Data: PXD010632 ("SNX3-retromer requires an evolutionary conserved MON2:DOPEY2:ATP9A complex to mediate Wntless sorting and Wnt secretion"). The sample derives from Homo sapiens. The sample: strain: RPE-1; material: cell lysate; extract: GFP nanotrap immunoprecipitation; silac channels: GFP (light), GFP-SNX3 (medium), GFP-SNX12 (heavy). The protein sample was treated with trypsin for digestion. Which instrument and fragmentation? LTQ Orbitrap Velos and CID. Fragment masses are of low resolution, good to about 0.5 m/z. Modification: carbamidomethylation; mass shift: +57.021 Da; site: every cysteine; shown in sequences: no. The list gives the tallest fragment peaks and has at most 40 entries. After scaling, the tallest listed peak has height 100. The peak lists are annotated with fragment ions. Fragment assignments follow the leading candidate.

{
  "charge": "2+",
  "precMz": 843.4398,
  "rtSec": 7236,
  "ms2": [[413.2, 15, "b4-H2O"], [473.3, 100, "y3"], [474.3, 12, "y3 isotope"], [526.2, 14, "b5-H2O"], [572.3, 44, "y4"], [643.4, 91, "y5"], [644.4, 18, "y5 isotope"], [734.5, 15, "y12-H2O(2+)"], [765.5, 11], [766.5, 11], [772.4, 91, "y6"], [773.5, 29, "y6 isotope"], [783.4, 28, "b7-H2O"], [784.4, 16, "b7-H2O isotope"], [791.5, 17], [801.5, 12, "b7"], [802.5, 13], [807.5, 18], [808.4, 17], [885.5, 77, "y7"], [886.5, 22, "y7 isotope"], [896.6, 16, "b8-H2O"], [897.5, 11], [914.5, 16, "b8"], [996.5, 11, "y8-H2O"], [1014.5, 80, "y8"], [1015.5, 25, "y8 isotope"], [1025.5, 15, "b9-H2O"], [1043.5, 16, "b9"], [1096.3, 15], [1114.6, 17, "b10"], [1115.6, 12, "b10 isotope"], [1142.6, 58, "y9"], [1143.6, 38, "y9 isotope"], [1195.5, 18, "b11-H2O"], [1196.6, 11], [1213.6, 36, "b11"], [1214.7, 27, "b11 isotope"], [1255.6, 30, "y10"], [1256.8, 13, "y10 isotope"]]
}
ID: SLTELQELEAVYER(+6.02)
Probability correct: 0.99
Other contenders: nothing close
Mods: a heavy SILAC label on R14 | Theoretical neutral mass: 1684.8615 Da | Share of listed intensity explained: 89% | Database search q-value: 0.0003 | Protein's organism: Homo sapiens